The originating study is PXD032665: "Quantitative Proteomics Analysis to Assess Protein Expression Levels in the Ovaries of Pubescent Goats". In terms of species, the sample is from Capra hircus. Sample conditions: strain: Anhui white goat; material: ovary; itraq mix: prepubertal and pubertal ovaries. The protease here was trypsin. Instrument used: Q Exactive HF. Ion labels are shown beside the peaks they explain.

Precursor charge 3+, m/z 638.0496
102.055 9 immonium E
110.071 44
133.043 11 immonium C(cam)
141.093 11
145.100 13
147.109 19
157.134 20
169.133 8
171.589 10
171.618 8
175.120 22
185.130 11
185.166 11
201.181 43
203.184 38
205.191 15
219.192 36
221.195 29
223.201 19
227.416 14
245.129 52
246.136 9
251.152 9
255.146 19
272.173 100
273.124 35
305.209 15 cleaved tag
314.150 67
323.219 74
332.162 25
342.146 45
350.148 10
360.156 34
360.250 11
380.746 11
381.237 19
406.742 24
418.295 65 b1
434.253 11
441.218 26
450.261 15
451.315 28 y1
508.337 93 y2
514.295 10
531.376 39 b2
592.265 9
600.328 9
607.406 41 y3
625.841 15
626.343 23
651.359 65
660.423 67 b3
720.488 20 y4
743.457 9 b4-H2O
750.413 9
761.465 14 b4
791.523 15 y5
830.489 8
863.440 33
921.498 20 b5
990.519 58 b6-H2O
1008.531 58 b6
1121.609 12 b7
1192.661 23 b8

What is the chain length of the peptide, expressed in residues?
Peptide length = 12 residues.

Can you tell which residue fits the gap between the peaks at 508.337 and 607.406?
Gap 99.069: valine (V), residue mass 99.068.

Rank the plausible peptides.
[+304.2054]-LLETC[+57.0215]SIALVGK[+304.2054]
Match probability: 0.99

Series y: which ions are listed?
y1, y2, y3, y4 and y5.